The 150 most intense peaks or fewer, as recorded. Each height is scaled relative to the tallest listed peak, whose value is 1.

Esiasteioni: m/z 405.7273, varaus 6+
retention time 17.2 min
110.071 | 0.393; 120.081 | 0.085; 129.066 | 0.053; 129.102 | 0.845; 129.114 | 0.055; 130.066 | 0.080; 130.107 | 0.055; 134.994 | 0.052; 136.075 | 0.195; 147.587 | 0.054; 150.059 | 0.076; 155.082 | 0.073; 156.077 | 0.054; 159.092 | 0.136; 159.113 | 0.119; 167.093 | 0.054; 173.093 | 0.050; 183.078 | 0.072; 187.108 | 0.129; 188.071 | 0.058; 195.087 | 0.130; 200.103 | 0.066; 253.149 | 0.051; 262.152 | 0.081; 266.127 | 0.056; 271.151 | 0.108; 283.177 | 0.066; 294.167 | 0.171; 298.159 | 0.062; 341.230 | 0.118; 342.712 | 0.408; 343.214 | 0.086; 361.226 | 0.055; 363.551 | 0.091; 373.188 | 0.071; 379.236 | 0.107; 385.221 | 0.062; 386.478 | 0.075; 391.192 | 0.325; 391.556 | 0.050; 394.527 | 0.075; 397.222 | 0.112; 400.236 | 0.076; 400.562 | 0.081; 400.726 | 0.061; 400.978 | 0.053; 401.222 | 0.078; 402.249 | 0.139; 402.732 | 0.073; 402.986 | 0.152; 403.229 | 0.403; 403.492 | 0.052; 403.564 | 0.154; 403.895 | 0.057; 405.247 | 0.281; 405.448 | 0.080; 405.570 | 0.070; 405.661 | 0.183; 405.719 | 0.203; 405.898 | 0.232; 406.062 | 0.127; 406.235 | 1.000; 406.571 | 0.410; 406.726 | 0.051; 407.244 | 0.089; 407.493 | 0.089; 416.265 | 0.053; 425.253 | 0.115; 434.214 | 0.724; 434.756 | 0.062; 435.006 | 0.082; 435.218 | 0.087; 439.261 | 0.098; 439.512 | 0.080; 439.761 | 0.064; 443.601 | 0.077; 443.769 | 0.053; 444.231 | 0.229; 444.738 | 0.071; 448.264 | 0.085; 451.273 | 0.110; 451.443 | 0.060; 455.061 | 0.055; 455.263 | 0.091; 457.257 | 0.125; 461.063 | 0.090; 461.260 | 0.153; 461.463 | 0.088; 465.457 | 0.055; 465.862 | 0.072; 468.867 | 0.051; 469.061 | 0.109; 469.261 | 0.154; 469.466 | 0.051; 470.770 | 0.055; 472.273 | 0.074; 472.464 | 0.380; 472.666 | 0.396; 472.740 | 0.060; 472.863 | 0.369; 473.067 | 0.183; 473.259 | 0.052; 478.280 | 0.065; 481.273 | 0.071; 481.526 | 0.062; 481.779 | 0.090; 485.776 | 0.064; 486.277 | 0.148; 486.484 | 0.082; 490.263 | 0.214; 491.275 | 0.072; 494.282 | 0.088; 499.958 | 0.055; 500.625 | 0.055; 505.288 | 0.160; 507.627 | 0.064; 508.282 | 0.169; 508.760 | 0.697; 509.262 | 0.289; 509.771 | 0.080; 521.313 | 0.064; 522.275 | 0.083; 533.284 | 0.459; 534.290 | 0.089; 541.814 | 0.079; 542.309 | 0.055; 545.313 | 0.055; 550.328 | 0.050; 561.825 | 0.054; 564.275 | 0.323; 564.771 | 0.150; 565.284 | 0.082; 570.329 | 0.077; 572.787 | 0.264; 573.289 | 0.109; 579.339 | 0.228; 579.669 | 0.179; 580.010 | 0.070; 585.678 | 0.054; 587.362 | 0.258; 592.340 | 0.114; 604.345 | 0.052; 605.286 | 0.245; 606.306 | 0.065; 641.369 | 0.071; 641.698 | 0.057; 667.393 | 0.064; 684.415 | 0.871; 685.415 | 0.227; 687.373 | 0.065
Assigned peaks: 262.152 is y2 | 391.192 is y3 | 490.263 is y4 | 605.286 is y5 | 444.231 is y8^2+ | 508.282 is y9^2+ | 507.627 is y13^3+ | 550.328 is y14^3+ | 579.339 is y15^3+ | 641.369 is y16^3+ | 129.066 is b2 | 266.127 is b3 | 472.273 is b12^3+ | 373.188 is y3-H2O | 402.732 is prec-H2O^6+ | 110.071 is imm H | 129.114 is imm R | 159.092 is imm W | 579.669 is y15^3+ 13C | 641.698 is y16^3+ 13C
Proposed sequence: AGHNKWSKVRHIKGPKDVERS
Reliability: 0.99
Calculated monoisotopic mass: 2428.3200 Da
Precursor error: +0.1 ppm
Cleavages seen: 12 of 20

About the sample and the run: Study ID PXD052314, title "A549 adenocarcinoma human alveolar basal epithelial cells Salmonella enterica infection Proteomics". Species in the dataset: Escherichia coli and Homo sapiens. Recorded for this sample: strain: A549; material: cells. Peptides analyzed as is, no protease digest. Acquisition details: instrument Orbitrap Exploris 480, fragmentation HCD.